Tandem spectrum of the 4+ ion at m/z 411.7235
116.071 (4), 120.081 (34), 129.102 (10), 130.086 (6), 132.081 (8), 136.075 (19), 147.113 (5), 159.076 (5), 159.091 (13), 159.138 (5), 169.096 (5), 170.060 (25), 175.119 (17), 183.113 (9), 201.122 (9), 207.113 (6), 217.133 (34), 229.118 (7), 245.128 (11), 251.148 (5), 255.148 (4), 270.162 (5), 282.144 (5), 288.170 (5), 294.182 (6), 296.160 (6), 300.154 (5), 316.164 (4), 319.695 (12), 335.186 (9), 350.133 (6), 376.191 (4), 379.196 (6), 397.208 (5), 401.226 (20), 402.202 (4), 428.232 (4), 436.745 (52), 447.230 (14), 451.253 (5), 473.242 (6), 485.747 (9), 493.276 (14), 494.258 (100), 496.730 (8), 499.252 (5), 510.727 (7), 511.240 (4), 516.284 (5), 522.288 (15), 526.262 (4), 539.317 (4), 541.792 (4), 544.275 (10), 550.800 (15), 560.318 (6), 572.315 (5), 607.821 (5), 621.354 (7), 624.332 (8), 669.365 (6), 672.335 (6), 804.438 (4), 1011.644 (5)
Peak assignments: 175.119 is y1; 539.317 is y4; 270.162 is y4 2+; 319.695 is y5 2+; 401.226 is y6 2+; 436.745 is y7 2+; 494.258 is y8 2+; 550.800 is y9 2+; 624.332 is y10 2+; 229.118 is b2; 300.154 is b3; 397.208 is b4; 544.275 is b5; 451.253 is y3-NH3; 522.288 is y4-NH3; 621.354 is y5-NH3; 428.232 is y7-NH3 2+; 485.747 is y8-NH3 2+; 541.792 is y9-H2O 2+; 282.144 is b3-H2O; 379.196 is b4-H2O; 526.262 is b5-H2O; 201.122 is a2; 516.284 is a5; 169.096 is int. AP; 217.133 is int. PF-CO; 245.128 is int. PF; 316.164 is int. APF; 350.133 is int. DAY; 473.242 is int. PFID; 120.081 is imm F; 136.075 is imm Y
Call: EVAPFIDAYVAHRR (confidence 0.99)
Mods: none | Mass error: +4.2 ppm | Protein's organism: Caulobacter vibrioides | Order not shown by the fragments: E1-V2, A11-R13

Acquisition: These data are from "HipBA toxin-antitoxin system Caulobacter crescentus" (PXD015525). The analysed material came from Caulobacter vibrioides NA1000. The study examines three hipBA toxin-antitoxin modules in Caulobacter crescentus and their role in antibiotic persistence and phosphorylation of aminoacyl-tRNA synthetases. These runs are an initial phosphoproteome of unstressed wild-type NA1000 in exponential growth, analysed as strong cation exchange fractions enriched for phosphopeptides. Conditions of this sample: strain: NA1000; material: cells; genotype: wild type; time: exponential phase; medium: PYE; extract: SCX fraction, IMAC phosphopeptide enrichment. The protease here was trypsin. Run on Q Exactive, fragmented with HCD.